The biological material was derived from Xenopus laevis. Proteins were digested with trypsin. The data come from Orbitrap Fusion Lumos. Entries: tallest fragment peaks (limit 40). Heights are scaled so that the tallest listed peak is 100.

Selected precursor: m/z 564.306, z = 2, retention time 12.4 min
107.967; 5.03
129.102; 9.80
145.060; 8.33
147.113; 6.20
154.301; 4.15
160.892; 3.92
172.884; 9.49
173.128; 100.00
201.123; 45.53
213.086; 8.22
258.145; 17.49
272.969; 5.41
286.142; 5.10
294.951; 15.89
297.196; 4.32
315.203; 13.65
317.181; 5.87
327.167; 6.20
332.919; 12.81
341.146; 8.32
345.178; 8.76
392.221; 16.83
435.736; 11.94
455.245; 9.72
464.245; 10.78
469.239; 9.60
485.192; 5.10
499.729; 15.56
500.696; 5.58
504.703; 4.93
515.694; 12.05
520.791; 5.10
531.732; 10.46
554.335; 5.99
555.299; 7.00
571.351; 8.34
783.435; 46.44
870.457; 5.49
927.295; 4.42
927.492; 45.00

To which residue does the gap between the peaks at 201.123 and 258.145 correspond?
gap=57.022; residue=glycine (G); residue mass=57.021

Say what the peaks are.
147.113: y1 +K
315.203: y3 +PA
571.351: y5 +QK
783.435: y7 +PD
392.221: y7^2
870.457: y8 +S
435.736: y8^2
927.492: y9 +G
464.245: y9^2
520.791: y10^2 +L
201.123: b2 +SL
258.145: b3 +G
345.178: b4 +S
129.102: y1-18
554.335: y5-17
455.245: y9-18^2
327.167: b4-18
173.128: a2
317.181: a4
555.299: p-18^2
145.060: GS internal
213.086: PD internal
341.146: PDQ internal
469.239: PDQK internal

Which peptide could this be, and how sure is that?
SLGSPDQKPAK (99%)

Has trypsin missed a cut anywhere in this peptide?
There are none.

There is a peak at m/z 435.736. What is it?
The peak at m/z 435.736 comes from y8^2, that is, the last 8 residues (SPDQKPAK), charge 2+.

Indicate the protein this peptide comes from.
Tyrosine-protein kinase BAZ1B (baz1b, A8DZJ1), residues 316 to 326; number of other genes with the same peptide: 2.

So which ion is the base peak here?
The annotation at m/z 173.128 is a2, which stands for the first 2 residues (SL), charge 1+, minus CO.